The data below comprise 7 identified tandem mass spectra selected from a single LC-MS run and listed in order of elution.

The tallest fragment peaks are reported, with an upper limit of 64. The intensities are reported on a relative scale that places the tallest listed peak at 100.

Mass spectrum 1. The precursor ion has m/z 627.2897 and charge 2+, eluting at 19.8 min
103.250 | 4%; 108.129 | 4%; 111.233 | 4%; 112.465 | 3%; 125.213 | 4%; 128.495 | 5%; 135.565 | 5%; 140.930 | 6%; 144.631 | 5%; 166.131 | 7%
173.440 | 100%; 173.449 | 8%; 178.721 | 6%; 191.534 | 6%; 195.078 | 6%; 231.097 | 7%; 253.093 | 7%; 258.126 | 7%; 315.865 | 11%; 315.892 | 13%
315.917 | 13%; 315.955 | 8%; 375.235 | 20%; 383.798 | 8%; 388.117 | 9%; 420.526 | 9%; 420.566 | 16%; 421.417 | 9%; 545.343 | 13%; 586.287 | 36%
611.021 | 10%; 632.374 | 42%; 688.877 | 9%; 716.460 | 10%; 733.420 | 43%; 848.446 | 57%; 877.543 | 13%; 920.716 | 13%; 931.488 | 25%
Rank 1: EEM[Oxidation]DTSERKI
Est. probability: 0.90
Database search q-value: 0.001
Identified fragments: 848.45 is y7 | 733.42 is y6 | 632.37 is y5 | 931.49 is y8-CH4SO | 545.34 is y4 | 388.12 is b3-H2O | 231.10 is a2

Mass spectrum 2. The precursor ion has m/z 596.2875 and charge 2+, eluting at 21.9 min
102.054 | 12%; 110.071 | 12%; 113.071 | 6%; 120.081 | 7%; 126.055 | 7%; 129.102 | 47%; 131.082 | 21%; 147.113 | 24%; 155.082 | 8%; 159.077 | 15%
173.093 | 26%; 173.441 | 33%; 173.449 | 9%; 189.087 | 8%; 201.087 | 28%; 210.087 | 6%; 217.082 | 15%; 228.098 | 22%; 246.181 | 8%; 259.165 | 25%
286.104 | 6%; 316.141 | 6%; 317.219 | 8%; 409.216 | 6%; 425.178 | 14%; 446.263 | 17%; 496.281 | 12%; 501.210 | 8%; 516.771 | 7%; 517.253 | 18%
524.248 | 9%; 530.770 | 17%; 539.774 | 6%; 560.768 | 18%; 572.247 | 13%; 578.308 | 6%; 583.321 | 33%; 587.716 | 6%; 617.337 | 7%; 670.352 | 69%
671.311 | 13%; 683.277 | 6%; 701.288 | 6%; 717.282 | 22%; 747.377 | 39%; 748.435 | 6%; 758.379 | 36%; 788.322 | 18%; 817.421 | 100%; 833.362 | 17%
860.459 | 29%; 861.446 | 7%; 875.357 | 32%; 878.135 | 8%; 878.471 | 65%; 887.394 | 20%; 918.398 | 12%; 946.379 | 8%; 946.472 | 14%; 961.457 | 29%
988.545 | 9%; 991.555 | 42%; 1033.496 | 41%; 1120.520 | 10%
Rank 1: ASSEFSHEAVK
Est. probability: 0.99
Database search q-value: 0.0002
Identified fragments: 817.42 is y7 | 670.35 is y6 | 129.10 is y1-H2O | 1033.50 is y9 | 583.32 is y5 | 875.36 is b8 | 147.11 is y1 | 228.10 is b3-H2O | 131.08 is a2 | 517.25 is y9^2 | 560.77 is y10^2 | 446.26 is y4 | 159.08 is b2 | 425.18 is internal SHEA | 946.47 is y8 | 102.05 is immonium E | 110.07 is immonium H | 1120.52 is y10 | 317.22 is y3 | 501.21 is internal EFSH | 246.18 is y2 | 120.08 is immonium F | 409.22 is y7^2

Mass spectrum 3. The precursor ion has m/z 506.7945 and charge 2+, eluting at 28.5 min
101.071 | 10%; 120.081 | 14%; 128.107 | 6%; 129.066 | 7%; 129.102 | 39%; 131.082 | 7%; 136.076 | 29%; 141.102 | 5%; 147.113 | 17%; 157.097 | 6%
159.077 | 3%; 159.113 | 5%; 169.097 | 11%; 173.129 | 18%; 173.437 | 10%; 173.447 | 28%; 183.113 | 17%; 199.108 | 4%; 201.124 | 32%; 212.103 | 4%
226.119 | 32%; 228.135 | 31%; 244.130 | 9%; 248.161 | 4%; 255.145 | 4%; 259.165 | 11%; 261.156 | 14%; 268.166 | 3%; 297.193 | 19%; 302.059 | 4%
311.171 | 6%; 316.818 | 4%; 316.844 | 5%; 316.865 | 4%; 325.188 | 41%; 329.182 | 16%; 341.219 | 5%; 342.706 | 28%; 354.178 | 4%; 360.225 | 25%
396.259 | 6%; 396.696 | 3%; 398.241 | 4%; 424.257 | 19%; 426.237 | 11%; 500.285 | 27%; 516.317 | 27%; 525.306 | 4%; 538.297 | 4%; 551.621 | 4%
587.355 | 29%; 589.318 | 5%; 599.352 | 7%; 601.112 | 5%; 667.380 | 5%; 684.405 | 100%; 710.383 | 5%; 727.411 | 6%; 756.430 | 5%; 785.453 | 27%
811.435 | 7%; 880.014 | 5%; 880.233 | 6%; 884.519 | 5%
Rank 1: GAVTPAGVVNK
Est. probability: 0.99
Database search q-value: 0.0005
Identified fragments: 684.41 is y7 | 325.19 is internal PAGV | 129.10 is y1-H2O | 201.12 is internal VT | 226.12 is internal PAG | 228.14 is b3 | 587.36 is y6 | 342.71 is y7^2 | 785.45 is y8 | 516.32 is y5 | 360.23 is y3 | 424.26 is internal PAGVV | 173.13 is internal VT-CO | 147.11 is y1 | 183.11 is internal VT-H2O | 329.18 is b4 | 261.16 is y2 | 426.24 is b5 | 169.10 is internal PA | 101.07 is a2 | 244.13 is y2-NH3 | 129.07 is b2 | 311.17 is b4-H2O | 157.10 is internal GV | 141.10 is internal PA-CO | 667.38 is y7-NH3 | 884.52 is y9 | 398.24 is a5 | 538.30 is internal PAGVVN | 199.11 is internal TP

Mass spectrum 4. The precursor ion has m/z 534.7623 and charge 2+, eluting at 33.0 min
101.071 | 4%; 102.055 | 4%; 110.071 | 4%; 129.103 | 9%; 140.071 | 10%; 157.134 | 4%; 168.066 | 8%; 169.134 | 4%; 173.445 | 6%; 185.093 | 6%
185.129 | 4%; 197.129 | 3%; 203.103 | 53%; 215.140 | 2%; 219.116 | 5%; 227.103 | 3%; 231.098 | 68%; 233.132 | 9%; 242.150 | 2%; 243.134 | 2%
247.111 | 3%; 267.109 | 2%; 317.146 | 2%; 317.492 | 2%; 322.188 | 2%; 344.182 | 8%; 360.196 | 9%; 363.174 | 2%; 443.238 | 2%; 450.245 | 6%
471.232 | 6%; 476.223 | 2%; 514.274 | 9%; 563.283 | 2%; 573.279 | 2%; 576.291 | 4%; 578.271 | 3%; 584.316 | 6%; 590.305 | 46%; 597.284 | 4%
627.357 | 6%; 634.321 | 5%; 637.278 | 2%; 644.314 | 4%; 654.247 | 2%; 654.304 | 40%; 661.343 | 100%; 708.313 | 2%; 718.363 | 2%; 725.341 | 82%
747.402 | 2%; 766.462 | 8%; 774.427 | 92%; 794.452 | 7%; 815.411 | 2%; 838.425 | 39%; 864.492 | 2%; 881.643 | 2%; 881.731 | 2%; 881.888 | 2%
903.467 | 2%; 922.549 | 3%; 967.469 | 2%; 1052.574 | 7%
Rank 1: TEIAGM[Oxidation]QRF
Est. probability: 0.99
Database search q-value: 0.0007
Identified fragments: 661.34 is y6-CH4SO | 774.43 is y7-CH4SO | 725.34 is y6 | 231.10 is b2 | 203.10 is a2 | 590.31 is y5-CH4SO | 654.30 is y5 | 838.43 is y7 | 344.18 is b3 | 450.25 is y3 | 597.28 is y4 | 185.13 is internal IA | 101.07 is immonium Q | 157.13 is internal IA-CO | 102.06 is immonium E | 708.31 is y6-NH3 | 637.28 is y5-NH3 | 903.47 is y8-CH4SO | 322.19 is y2 | 967.47 is y8 | 363.17 is y6^2 | 215.14 is internal EI-CO | 243.13 is internal EI | 242.15 is internal IAG

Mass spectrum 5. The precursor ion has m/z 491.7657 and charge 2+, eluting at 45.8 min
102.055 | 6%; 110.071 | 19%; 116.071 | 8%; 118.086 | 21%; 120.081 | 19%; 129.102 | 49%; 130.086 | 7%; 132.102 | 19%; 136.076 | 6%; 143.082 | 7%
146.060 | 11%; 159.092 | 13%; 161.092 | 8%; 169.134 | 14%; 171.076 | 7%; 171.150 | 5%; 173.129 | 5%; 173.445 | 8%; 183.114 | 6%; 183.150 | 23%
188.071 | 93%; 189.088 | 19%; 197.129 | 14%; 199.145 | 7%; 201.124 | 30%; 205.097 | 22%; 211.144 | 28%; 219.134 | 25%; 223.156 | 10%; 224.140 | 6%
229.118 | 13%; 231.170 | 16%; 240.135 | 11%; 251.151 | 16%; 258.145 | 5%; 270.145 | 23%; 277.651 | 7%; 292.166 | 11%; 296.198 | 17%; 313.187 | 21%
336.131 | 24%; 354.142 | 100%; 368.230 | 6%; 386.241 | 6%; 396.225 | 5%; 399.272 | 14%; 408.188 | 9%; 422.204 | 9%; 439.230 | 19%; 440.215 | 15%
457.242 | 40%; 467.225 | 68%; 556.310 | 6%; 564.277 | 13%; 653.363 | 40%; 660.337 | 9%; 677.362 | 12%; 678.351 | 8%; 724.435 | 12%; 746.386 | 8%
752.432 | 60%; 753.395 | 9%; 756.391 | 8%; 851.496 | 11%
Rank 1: SEHLPLSTV
Est. probability: 0.99
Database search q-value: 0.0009
Identified fragments: 354.14 is b3 | 467.23 is b4 | 201.12 is y2-H2O | 219.13 is y2 | 336.13 is b3-H2O | 118.09 is y1 | 189.09 is a2 | 110.07 is immonium H | 439.23 is a4 | 564.28 is b5 | 677.36 is b6 | 746.39 is b7-H2O | 102.06 is immonium E

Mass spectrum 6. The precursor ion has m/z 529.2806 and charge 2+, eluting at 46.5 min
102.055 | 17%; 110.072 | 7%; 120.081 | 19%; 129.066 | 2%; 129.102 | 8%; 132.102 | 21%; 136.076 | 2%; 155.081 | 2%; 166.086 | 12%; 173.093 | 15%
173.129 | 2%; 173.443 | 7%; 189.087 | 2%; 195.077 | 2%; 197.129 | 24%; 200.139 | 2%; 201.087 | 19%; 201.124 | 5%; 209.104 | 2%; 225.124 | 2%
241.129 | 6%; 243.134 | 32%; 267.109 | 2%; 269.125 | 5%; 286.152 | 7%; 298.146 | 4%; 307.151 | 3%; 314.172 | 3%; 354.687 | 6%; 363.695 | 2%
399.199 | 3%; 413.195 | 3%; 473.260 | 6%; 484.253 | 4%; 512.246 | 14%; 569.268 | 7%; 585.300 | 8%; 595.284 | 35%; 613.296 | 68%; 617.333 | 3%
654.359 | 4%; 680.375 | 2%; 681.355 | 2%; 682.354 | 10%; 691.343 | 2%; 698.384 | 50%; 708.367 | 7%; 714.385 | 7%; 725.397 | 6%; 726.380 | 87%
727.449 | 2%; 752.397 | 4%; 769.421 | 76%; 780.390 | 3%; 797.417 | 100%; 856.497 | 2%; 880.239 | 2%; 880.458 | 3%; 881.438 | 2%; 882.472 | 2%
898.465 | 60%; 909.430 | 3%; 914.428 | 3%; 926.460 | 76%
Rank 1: REPETLAEI
Est. probability: 0.99
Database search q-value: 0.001
Identified fragments: 797.42 is b7 | 726.38 is b6 | 926.46 is b8 | 769.42 is a7 | 613.30 is b5 | 898.47 is a8 | 698.38 is a6 | 595.28 is b5-H2O | 243.13 is y2-H2O | 132.10 is y1 | 201.09 is internal AE | 102.06 is immonium E | 173.09 is internal AE-CO | 512.25 is b4 | 585.30 is a5 | 286.15 is b2 | 708.37 is b6-H2O | 354.69 is b6-H2O^2 | 269.13 is b2-NH3 | 298.15 is b5-H2O^2 | 484.25 is a4 | 909.43 is b8-NH3 | 307.15 is b5^2 | 314.17 is y3-H2O | 780.39 is b7-NH3 | 363.70 is b6^2

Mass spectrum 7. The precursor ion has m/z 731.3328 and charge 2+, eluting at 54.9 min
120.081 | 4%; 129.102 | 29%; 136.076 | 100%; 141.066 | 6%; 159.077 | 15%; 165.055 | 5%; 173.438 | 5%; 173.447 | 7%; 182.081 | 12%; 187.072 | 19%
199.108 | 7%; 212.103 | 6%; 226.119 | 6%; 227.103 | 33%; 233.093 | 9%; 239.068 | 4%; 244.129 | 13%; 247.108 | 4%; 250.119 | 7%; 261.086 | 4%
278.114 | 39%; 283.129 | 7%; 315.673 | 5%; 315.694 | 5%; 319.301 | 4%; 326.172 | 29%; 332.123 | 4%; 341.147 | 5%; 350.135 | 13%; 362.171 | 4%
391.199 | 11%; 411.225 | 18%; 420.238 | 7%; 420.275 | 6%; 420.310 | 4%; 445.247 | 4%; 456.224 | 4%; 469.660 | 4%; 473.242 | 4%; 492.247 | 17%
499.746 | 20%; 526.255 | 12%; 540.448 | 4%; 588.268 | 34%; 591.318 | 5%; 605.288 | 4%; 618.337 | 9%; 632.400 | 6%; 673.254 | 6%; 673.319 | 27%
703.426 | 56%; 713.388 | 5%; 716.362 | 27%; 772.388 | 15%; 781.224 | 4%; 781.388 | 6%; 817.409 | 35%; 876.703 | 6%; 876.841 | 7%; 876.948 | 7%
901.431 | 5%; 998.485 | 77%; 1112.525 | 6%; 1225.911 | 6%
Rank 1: GEYNPEVFDKTY
Est. probability: 0.99
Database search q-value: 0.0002
Identified fragments: 136.08 is immonium Y | 998.49 is y8 | 278.11 is internal YN | 588.27 is internal PEVFD | 227.10 is internal PE | 326.17 is internal PEV | 716.36 is internal PEVFDK | 673.32 is y5 | 499.75 is y8^2 | 187.07 is b2 | 411.23 is y3 | 492.25 is internal FDKT | 159.08 is a2 | 772.39 is y6 | 350.14 is b3 | 244.13 is internal DK | 182.08 is y1 | 526.26 is y4 | 391.20 is internal FDK | 283.13 is y2 | 199.11 is internal PE-CO | 250.12 is internal YN-CO | 1112.53 is y9 | 212.10 is internal NP | 673.25 is b6-NH3 | 901.43 is y7 | 341.15 is internal NPE | 332.12 is b3-H2O | 473.24 is internal PEVF | 362.17 is internal VFD | 120.08 is immonium F

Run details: Sample source (organism): Homo sapiens. Undigested sample; no protease applied. The mass spectrometer used for acquisition was Orbitrap Fusion.